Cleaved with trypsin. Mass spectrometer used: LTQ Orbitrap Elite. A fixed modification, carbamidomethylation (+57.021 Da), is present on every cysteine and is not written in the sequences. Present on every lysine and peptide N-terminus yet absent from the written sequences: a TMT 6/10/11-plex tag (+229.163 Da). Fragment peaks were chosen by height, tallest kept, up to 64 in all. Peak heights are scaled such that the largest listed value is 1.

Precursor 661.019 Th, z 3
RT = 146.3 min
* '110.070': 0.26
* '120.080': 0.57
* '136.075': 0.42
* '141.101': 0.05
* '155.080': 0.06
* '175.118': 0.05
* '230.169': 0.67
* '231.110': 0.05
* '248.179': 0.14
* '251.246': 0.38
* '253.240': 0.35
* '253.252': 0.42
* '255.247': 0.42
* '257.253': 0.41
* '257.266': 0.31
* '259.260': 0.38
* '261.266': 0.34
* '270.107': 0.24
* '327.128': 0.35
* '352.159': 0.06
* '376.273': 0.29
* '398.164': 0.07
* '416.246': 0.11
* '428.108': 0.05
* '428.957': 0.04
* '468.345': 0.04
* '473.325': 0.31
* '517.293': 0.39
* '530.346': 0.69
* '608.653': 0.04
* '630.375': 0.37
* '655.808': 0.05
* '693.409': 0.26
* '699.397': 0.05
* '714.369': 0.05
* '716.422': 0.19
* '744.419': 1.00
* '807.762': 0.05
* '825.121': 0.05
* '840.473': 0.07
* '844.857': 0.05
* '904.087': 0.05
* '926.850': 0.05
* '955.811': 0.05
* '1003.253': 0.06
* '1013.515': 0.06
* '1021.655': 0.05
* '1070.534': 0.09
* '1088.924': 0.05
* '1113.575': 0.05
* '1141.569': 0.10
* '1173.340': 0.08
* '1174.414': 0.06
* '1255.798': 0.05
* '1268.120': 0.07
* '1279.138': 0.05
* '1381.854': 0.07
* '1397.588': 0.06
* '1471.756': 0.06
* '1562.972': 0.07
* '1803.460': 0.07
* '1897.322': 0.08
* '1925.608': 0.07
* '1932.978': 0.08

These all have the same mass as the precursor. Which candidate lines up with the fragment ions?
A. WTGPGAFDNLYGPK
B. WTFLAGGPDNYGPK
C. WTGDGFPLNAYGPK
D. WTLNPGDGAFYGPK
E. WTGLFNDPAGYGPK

Select D (WTLNPGDGAFYGPK).

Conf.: almost certain, 99%
Peak assignments:
120.080,imm F
136.075,imm Y
155.080,int(PG)
230.169,whole tag
270.107,int(PGD)
327.128,int(PGDG)
376.273,y1+
398.164,int(PGDGA)
416.246,b1+
473.325,y2+
517.293,b2+
530.346,y3+
630.375,b3+
693.409,y4+
716.422,a4+
744.419,b4+
840.473,y5+
1013.515,b7+
1070.534,b8+
1113.575,a9+
1141.569,b9+